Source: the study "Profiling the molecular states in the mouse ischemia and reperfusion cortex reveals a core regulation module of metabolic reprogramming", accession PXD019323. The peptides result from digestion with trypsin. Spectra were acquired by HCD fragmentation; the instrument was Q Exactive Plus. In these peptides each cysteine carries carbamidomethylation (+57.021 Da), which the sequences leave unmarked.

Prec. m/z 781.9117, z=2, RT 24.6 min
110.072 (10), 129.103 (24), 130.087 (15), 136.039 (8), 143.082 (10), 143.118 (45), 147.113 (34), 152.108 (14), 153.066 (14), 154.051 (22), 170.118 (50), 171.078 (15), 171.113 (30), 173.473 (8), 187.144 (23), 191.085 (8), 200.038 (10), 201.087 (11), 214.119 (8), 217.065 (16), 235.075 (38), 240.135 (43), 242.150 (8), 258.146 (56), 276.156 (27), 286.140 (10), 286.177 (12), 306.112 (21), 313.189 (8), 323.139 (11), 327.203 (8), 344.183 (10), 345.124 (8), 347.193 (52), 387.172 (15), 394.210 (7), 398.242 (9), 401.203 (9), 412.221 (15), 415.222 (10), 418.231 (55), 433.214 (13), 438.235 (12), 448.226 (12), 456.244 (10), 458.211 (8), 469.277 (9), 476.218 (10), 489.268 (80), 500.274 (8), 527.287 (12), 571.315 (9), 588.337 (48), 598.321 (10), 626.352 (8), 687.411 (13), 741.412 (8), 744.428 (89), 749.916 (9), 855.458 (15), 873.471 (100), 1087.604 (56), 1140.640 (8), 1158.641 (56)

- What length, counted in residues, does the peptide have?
  15 residues in total.

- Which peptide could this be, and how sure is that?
  GLSM(ox)AK(hib)EGVVAAAEK
ID confidence: 0.90

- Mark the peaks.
  y1-18 129.103 | y1-17 130.087 | internal AA 143.082 | a2 143.118 | y1 147.113 | b2 171.113 | internal AE 201.087 | internal AAA 214.119 | internal SM(ox)-18 217.065 | internal SM(ox) 235.075 | b3-18 240.135 | internal VAA 242.150 | b3 258.146 | y2 276.156 | internal EGV 286.140 | internal AK(hib) 286.177 | internal SM(ox)A 306.112 | internal VAAA 313.189 | internal GVVA 327.203 | internal K(hib)E 344.183 | y3 347.193 | b4-18 387.172 | y4-17 401.203 | b5-64 412.221 | internal AK(hib)E 415.222 | y4 418.231 | internal M(ox)AK(hib) 433.214 | a5 448.226 | b5-18 458.211 | b5 476.218 | y5 489.268 | internal K(hib)EGV 500.274 | y6-17 571.315 | y6 588.337 | b6-64 626.352 | y7 687.411 | y8 744.428 | precursor-64^2 749.916 | y9-18 855.458 | y9 873.471 | y10 1087.604 | y11-18 1140.640 | y11 1158.641